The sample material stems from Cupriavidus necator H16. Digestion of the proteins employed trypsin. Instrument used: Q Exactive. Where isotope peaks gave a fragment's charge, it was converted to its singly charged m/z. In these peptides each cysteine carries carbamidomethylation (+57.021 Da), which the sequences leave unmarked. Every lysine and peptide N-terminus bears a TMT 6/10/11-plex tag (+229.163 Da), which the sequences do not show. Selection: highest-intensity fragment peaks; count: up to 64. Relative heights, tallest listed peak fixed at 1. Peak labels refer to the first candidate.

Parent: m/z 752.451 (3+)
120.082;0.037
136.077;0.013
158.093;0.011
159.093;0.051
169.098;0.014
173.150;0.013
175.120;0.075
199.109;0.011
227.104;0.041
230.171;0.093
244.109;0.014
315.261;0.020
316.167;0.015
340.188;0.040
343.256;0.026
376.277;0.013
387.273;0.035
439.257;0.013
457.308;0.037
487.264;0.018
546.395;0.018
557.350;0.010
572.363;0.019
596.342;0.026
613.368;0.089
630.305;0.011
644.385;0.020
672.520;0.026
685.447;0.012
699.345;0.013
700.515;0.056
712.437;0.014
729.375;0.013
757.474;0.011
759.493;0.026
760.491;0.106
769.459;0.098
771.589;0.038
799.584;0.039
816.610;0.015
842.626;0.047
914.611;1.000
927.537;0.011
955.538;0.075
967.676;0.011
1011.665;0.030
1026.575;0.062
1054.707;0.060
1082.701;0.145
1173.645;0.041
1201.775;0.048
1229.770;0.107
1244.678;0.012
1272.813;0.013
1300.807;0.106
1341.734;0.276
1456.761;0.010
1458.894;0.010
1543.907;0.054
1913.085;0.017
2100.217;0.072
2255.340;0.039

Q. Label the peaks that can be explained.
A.
175.120 → y1
387.273 → y3
613.368 → y5
712.437 → y6
769.459 → y7
955.538 → y8
1026.575 → y9
1173.645 → y10
1244.678 → y11
1341.734 → y12
1456.761 → y13
1913.085 → y15
343.256 → b1
700.515 → b2
799.584 → b3
914.611 → b4
1011.665 → b5
1082.701 → b6
1229.770 → b7
1300.807 → b8
1543.907 → b10
158.093 → y1-NH3
596.342 → y5-NH3
315.261 → a1
672.520 → a2
771.589 → a3
1054.707 → a6
1201.775 → a7
1272.813 → a8
2255.340 → p
169.098 → int. PA
199.109 → int. PE-CO
227.104 → int. PE
244.109 → int. WG
316.167 → int. PAF
340.188 → int. PEL
439.257 → int. VPEL
572.363 → int. KVD
630.305 → int. PAFAWG
120.082 → imm F
159.093 → imm W
230.171 → intact tag

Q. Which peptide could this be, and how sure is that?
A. IKVDPAFAWGVPELVR
Reliability: 99%

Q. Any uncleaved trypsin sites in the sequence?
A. Yes; the enzyme missed 1, after K2.

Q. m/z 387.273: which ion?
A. For m/z 387.273, the assignment is y3: the last 3 residues (LVR), charge 1+.